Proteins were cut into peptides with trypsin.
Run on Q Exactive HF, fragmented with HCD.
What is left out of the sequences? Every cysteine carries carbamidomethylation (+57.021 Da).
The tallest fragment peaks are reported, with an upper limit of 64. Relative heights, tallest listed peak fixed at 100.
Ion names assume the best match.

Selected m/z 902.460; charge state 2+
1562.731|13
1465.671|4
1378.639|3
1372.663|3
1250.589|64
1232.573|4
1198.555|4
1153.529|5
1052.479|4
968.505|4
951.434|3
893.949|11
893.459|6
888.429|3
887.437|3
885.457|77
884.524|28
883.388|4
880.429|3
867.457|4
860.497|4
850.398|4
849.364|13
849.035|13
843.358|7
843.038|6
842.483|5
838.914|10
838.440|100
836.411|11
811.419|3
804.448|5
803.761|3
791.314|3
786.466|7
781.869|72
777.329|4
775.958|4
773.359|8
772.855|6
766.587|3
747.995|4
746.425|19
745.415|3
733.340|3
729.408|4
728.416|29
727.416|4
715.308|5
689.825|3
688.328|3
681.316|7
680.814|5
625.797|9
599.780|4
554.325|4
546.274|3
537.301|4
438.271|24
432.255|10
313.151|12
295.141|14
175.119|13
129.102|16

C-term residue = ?
R = arginine.

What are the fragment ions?
  175.119 y1
  432.255 y3
  836.411 y7
  951.434 y8
  1052.479 y9
  1153.529 y10
  1250.589 y11
  625.797 y11^2
  1378.639 y12
  689.825 y12^2
  1465.671 y13
  733.340 y13^2
  1562.731 y14
  781.869 y14^2
  554.325 b5
  968.505 b9
  1372.663 b13
  1232.573 y11-H2O
  680.814 y12-H2O^2
  681.316 y12-NH3^2
  772.855 y14-H2O^2
  773.359 y14-NH3^2
  537.301 b5-NH3
  893.459 prec-H2O^2
  893.949 prec-NH3^2
  295.141 int. PSQ-H2O
  313.151 int. PSQ

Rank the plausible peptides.
KLPSQPTTDTSTDKER, probability 99%

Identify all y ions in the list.
y1, y3, y7, y8, y9, y10, y11, y12, y13 and y14.

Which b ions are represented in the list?
b5, b9 and b13.

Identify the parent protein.
Biorientation of chromosomes in cell division protein 1-like 1 (BOD1L1, Q8NFC6), residues 236 to 251.

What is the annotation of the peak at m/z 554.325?
Identity of m/z 554.325: b5 - the first 5 residues (KLPSQ), charge 1+.